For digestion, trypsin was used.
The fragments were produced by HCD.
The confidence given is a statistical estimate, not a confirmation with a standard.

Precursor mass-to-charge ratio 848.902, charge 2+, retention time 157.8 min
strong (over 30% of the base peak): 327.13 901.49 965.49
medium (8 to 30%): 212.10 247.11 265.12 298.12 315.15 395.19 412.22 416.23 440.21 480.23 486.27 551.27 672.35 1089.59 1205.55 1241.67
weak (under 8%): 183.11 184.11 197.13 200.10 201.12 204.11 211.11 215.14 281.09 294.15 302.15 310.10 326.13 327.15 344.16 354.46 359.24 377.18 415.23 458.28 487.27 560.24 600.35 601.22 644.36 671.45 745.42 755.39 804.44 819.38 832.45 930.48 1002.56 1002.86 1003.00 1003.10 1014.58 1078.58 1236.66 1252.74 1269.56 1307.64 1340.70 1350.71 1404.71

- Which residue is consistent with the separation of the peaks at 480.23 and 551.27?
  The difference is 71.04, which corresponds to alanine (A), residue mass 71.04.

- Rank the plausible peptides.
  EYPNDIPGFLAWM(+15.99)K
Confidence: 0.99

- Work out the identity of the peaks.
  294.15 y(2), 480.23 y(3), 551.27 y(4), 965.49 y(8), 1078.58 y(9), 1307.64 y(11), 1404.71 y(12), 416.23 y(3)-CH4SO, 487.27 y(4)-CH4SO, 600.35 y(5)-CH4SO, 804.44 y(7)-CH4SO, 901.49 y(8)-CH4SO, 1014.58 y(9)-CH4SO, 1340.70 y(12)-CH4SO, 601.22 b(5)-H2O, 265.12 a(2)